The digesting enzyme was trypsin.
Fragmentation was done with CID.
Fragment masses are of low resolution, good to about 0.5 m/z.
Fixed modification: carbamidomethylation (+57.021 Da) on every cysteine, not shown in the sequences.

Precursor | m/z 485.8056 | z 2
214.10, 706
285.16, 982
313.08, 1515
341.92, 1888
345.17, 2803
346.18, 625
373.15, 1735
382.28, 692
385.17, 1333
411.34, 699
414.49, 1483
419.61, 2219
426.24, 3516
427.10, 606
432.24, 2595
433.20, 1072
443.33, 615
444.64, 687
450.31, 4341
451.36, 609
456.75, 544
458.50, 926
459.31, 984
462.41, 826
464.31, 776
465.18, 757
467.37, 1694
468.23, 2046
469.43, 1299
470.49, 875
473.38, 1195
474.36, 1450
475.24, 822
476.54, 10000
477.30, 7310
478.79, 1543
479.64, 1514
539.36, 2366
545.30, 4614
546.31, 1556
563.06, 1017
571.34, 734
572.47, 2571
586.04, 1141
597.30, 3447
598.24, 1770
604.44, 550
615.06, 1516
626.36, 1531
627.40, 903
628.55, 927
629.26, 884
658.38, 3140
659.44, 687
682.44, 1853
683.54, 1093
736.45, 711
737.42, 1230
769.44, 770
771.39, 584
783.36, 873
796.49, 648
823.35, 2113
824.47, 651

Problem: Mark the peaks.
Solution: 345.17: y3, 432.24: y4, 545.30: y5, 658.38: y6, 771.39: y7, 450.31: y9++, 313.08: b4, 426.24: b5, 539.36: b6, 626.36: b7, 796.49: b9, 285.16: a4, 476.54: precursor-H2O++, 427.10: b5 13C, 546.31: y5 13C, 659.44: y6 13C

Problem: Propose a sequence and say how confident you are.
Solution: AGALLLSGLR [99%]

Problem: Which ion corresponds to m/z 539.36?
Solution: Ion b6 is the peak at m/z 539.36: the first 6 residues (AGALLL), charge 1+.

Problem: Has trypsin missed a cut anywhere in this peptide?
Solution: Zero.